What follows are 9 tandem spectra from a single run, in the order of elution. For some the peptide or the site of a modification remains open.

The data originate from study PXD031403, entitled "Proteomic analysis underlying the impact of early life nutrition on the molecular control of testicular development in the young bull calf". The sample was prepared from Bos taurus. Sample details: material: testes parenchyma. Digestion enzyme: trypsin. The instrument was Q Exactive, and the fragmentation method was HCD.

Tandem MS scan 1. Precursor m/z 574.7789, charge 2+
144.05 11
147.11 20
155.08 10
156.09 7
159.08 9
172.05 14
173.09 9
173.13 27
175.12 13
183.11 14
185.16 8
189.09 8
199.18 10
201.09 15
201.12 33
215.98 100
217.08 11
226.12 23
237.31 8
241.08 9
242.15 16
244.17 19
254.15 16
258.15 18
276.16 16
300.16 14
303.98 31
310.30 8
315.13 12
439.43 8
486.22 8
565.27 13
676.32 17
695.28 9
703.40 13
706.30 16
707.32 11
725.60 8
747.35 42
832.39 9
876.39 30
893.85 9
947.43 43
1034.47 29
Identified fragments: y9 at 947.43; y7 at 747.35; b2 at 201.12; y8 at 876.39; y10 at 1034.47; a2 at 173.13; y1 at 147.11; y2 at 244.17; y6 at 676.32; b3-H2O at 254.15; b2-H2O at 183.11; prec-H2O++ at 565.27
Peptide matches:
* LSAEADTDTPK selected as M+1 - very high
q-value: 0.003; Observed mass: 1147.543 Da (M+1 peak)

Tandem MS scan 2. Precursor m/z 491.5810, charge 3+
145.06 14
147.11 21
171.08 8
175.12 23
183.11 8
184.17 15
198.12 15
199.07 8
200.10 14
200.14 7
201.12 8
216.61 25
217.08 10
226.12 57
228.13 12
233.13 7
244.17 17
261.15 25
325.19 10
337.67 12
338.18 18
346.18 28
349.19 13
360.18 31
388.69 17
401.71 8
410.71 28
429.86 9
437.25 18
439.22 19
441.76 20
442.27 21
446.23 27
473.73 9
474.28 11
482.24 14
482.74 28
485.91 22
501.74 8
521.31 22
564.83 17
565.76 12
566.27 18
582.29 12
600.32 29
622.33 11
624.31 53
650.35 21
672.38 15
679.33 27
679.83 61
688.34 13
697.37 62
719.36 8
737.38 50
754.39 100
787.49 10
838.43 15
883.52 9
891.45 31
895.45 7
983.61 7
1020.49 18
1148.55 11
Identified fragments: y6 at 754.39; y5 at 697.37; y11-NH3++ at 679.83; b2 at 226.12; y10++ at 624.31; y7 at 891.45; b6++ at 360.18; y4 at 600.32; y7++ at 446.23; y11-H2O++ at 679.33; y1 at 175.12; prec-NH3+++ at 485.91; y9-NH3++ at 566.27; y8 at 1020.49; y2 at 338.18; y3 at 437.25; b7++ at 388.69; a2 at 198.12; y5++ at 349.19; y11++ at 688.34; int QV at 228.13; b5 at 582.29; y9 at 1148.55; b3 at 325.19; y8-H2O++ at 501.74; int QV-CO at 200.14
Peptide matches:
* PQVQEHGPYVYR - very high
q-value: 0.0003; Observed mass: 1471.721 Da

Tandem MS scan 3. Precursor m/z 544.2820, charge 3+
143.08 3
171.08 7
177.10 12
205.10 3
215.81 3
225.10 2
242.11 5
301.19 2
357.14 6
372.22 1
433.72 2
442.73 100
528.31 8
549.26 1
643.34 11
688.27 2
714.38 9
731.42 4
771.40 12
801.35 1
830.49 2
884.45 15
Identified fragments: y6-NH3 at 714.38; y6 at 731.42; y7 at 830.49; b2 at 225.10; b6 at 688.27; b7 at 801.35
Peptide matches:
* SHGQDYLVGNK(+57.02)LSR - very low
Observed mass: 1629.824 Da

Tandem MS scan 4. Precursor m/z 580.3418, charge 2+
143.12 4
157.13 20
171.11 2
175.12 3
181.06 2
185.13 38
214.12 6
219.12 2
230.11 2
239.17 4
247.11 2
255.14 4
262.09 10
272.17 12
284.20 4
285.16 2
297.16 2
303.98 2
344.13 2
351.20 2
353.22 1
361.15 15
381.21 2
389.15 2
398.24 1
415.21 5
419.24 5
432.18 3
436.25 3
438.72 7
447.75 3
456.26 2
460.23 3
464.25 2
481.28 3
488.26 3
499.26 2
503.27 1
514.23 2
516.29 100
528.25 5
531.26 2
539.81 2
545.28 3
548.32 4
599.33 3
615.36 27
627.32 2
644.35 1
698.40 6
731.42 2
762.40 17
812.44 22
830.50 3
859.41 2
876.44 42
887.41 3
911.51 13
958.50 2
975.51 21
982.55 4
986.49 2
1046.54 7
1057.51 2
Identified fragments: y8 at 830.50; b3 at 230.11; y7 at 731.42
Peptide matches:
* SAAVVTLLGAEK selected as M+1 - very low
Observed mass: 1158.669 Da (M+1 peak)

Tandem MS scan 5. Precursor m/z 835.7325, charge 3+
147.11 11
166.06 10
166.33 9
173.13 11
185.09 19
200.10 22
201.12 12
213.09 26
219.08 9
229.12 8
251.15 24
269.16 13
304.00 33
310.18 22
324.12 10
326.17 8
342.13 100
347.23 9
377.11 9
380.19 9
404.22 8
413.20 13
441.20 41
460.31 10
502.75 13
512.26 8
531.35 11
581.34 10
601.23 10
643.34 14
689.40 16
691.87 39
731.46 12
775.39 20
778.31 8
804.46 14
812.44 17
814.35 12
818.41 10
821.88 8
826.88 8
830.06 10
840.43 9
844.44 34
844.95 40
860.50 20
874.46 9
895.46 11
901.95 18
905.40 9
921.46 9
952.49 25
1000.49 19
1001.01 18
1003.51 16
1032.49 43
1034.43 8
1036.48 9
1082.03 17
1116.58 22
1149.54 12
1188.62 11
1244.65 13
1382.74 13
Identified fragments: b3 at 342.13; y18++ at 1032.49; b4 at 441.20; y15++ at 844.44; b2 at 213.09; y17++ at 952.49; y2 at 310.18; a2 at 185.09; y16++ at 901.95; y19++ at 1082.03; y15-CH4SO++ at 812.44; a4 at 413.20; y1 at 147.11; b5 at 601.23; b3-H2O at 324.12; int C(+57.02)TD at 377.11; y7 at 840.43; int PEV at 326.17
Peptide matches:
* DPEVC(+57.02)TDPVQLTTHAM(+15.99)GVNIYK selected as M+1 - high
* DPEVC(+57.02)TDP(+15.99)VQLTTHAMGVNIYK selected as M+1 - very low
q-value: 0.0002; Observed mass: 2504.176 Da (M+1 peak)

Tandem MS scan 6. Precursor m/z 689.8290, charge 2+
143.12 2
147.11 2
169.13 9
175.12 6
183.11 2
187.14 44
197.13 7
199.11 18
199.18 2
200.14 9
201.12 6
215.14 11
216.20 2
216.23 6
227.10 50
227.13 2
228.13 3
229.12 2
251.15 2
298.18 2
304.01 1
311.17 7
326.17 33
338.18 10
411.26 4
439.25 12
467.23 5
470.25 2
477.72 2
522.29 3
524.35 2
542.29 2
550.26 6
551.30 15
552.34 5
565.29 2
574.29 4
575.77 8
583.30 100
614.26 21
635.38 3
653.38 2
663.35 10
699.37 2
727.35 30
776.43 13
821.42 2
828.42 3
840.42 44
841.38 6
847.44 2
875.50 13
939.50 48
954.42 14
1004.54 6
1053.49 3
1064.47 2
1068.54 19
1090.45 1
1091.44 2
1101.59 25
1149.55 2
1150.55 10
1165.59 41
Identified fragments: b3 at 326.17; y7 at 954.42; y2 at 338.18; y9++ at 575.77; a2 at 201.12; y1 at 175.12; y8 at 1053.49; a3 at 298.18; y7++ at 477.72; b2 at 229.12
Peptide matches:
* DIPVN(+0.98)PMC(+57.02)IYR - low
Observed mass: 1377.643 Da

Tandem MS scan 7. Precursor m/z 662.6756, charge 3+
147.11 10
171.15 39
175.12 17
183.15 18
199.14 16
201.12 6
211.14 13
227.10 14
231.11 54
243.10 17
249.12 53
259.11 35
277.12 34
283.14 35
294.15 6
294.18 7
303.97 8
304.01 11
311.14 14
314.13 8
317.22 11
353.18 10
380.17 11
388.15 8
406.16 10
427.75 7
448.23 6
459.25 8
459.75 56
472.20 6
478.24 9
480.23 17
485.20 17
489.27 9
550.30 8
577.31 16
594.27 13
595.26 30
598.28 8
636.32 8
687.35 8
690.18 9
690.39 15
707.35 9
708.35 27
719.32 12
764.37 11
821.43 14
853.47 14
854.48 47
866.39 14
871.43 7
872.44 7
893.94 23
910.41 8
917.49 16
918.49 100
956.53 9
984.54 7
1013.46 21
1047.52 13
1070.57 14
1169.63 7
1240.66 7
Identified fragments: a2 at 171.15; y16++ at 893.94; y1 at 175.12; b2 at 199.14; y9 at 1070.57; y8 at 956.53; b6-H2O at 598.28; y5 at 687.35; y4 at 550.30; y10 at 1169.63; y11 at 1240.66
Peptide matches:
* VVSSDQEAVNGVLHFIDR selected as M+1 - high
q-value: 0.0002; Observed mass: 1985.005 Da (M+1 peak)

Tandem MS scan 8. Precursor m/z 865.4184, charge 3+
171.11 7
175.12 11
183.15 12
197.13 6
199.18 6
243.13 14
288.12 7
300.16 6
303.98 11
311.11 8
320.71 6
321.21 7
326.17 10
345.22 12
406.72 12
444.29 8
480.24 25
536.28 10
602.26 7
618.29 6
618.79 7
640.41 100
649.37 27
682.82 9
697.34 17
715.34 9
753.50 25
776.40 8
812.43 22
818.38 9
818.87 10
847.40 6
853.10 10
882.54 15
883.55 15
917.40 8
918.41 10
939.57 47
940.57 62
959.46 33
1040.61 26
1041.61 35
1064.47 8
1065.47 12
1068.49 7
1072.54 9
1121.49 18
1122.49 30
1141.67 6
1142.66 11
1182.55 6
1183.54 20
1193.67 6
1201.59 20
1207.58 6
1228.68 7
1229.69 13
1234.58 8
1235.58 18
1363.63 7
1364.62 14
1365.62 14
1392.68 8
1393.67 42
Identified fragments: y11 at 1393.67; b8 at 959.46; b6 at 649.37; b8++ at 480.24; b7 at 812.43; b10 at 1201.59; y9 at 1183.54; y11++ at 697.34; b7++ at 406.72; b5 at 536.28; int PID at 326.17; b9 at 1072.54; y6 at 776.40; y8 at 1068.49; int GLE at 300.16
Peptide matches:
* HGLEVIYM(+15.99)IEPIDEYC(+57.02)VQ(+0.98)QLK - low
* HGLEVIYM(+15.99)IEPIDEYC(+57.02)VQQ(+0.98)LK - very low
Observed mass: 2593.233 Da

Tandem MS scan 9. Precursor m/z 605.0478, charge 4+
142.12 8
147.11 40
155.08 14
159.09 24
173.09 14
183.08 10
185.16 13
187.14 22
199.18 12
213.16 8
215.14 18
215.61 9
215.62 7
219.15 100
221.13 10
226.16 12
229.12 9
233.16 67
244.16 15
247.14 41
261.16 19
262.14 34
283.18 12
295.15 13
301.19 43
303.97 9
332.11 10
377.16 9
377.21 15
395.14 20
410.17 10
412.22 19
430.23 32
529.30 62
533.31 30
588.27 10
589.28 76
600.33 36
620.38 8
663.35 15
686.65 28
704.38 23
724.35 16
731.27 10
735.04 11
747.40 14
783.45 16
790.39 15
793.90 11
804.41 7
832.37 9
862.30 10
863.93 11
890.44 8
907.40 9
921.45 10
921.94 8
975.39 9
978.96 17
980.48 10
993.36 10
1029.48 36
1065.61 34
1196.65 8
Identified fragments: a2 at 219.15; b2 at 247.14; y1 at 147.11; y16++ at 1029.48; y8 at 1065.61; y8++ at 533.31; y16+++ at 686.65; y15++ at 978.96; y17+++ at 724.35; y12++ at 790.39; y13++ at 863.93; y14++ at 921.45; int TDD at 332.11; y5 at 620.38; y9 at 1196.65
Peptide matches:
* VFITDDFHDMMPK(+57.02)YLNFVK - moderate
Observed mass: 2416.162 Da